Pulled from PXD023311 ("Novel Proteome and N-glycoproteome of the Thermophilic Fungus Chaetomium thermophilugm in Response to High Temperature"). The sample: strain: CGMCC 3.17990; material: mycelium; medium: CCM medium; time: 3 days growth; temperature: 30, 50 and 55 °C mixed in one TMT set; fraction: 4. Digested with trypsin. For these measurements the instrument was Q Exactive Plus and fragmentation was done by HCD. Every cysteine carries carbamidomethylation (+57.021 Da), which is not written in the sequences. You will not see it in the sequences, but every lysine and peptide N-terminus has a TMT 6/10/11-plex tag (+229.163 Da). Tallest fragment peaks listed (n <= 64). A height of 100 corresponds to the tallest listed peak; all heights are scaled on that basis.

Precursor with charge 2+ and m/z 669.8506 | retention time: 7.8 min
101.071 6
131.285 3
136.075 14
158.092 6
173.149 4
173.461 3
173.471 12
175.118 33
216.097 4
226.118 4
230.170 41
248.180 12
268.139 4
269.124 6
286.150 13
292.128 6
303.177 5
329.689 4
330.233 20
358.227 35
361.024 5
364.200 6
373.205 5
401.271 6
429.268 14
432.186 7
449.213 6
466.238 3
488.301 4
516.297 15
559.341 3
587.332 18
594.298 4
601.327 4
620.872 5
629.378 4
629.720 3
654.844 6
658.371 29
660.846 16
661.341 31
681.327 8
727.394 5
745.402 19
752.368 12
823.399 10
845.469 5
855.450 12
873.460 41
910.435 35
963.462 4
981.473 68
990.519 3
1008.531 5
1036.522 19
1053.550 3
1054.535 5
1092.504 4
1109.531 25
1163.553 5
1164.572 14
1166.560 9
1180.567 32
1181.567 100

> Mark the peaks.
m/z 175.118: y1
m/z 303.177: y2
m/z 466.238: y3
m/z 594.298: y4
m/z 681.327: y5
m/z 752.368: y6
m/z 823.399: y7
m/z 910.435: y8
m/z 981.473: y9
m/z 358.227: b1
m/z 429.268: b2
m/z 516.297: b3
m/z 587.332: b4
m/z 658.371: b5
m/z 745.402: b6
m/z 873.460: b7
m/z 1036.522: b8
m/z 1164.572: b9
m/z 158.092: y1-NH3
m/z 286.150: y2-NH3
m/z 449.213: y3-NH3
m/z 963.462: y9-H2O
m/z 727.394: b6-H2O
m/z 855.450: b7-H2O
m/z 330.233: a1
m/z 401.271: a2
m/z 488.301: a3
m/z 559.341: a4
m/z 845.469: a7
m/z 1008.531: a8
m/z 660.846: parent-H2O²⁺
m/z 661.341: parent-NH3²⁺
m/z 216.097: internal SQ
m/z 292.128: internal QY
m/z 101.071: immonium Q
m/z 136.075: immonium Y
m/z 230.170: intact tag

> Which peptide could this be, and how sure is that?
  QASAASQYQR (confident, 99%)

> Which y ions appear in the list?
y1, y2, y3, y4, y5, y6, y7, y8 and y9.

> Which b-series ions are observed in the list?
b1, b2, b3, b4, b5, b6, b7, b8 and b9.

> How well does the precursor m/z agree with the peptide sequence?
Theoretical m/z = 669.8518, thus error = -1.8 ppm.

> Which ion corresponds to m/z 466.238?
The annotation at m/z 466.238 is y3, which stands for the last 3 residues (YQR), charge 1+.